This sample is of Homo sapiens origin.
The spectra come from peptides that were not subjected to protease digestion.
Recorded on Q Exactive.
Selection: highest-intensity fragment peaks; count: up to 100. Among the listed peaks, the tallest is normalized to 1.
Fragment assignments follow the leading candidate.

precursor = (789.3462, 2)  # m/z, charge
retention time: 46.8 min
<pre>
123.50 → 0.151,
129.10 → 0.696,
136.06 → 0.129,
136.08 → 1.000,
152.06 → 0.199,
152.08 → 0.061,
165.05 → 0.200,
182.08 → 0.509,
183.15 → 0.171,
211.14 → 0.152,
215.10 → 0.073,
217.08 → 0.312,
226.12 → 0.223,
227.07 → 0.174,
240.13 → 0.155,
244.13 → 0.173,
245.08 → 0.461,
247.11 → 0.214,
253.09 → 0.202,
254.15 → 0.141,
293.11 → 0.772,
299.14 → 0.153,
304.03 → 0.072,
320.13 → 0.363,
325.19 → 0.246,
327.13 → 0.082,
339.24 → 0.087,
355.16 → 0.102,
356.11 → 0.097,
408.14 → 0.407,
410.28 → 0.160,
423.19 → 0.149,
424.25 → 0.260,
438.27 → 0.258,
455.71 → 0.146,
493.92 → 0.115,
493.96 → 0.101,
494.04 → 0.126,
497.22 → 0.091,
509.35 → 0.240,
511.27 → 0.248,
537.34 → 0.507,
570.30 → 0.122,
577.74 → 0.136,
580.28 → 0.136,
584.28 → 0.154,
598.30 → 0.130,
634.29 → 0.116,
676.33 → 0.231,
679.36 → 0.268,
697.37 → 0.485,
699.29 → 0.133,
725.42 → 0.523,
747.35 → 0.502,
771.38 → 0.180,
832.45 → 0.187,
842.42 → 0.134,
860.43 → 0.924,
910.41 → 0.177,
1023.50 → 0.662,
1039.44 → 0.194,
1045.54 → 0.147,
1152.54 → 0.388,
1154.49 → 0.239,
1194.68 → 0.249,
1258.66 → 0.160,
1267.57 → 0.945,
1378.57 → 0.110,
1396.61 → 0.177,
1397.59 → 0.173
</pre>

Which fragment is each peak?
182.08: y1; 211.14: b2; 511.27: b4; 598.30: b5; 697.37: b6; 860.43: b7; 1023.50: b8; 1152.54: b9; 1267.57: b10; 634.29: b10 2+; 1396.61: b11; 293.11: y2-H2O; 408.14: y3-H2O; 679.36: b6-H2O; 842.42: b7-H2O; 183.15: a2; 217.08: internal ED-CO; 227.07: internal ED-H2O; 245.08: internal ED; 299.14: internal YY-CO; 327.13: internal YY; 584.28: internal PYHSV; 747.35: internal PYHSVY; 136.08: imm. Y

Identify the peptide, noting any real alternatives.
1. LPYHSVYYEDEY: 99%